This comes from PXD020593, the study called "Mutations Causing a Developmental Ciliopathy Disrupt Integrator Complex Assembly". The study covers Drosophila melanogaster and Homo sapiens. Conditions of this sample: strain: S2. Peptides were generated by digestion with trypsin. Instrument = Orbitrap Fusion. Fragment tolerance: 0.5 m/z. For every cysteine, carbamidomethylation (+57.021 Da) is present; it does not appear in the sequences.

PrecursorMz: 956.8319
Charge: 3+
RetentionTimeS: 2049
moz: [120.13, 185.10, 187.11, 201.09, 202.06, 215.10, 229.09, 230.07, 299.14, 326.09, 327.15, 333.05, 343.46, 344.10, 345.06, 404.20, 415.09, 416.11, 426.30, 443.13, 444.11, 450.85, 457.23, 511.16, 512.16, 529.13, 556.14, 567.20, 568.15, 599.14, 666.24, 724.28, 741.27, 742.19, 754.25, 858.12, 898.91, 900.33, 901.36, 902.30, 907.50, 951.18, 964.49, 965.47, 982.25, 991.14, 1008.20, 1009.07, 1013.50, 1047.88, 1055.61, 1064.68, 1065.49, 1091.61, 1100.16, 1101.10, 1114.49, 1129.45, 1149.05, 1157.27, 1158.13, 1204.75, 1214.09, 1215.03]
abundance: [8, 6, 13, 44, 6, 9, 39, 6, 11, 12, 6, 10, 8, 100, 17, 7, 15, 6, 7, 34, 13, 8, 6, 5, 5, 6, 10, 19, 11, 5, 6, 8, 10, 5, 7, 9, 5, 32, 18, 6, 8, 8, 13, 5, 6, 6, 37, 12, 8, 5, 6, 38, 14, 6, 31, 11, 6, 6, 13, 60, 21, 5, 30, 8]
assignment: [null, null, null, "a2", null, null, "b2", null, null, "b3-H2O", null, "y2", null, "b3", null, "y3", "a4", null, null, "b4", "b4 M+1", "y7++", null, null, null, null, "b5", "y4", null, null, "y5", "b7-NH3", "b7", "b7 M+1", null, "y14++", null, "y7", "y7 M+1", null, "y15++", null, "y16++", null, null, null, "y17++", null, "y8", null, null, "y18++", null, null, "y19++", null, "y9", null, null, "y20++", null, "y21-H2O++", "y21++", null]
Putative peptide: DLDVLNALSNVDIDKETLPHVYAWK, secure
Formula: C130H202N32O41
Mass error: +1.2 ppm
Matched intensity: 69%
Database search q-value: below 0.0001
Protein match: Ankyrin repeat and LEM domain-containing protein 2 homolog (Ankle2, Q8MQX9)
Protein's organism: Drosophila melanogaster
Observed mass: 2867.474 Da
Residues the ladder does not order: D1-L2, D12-E16, P19-H20, W24-K25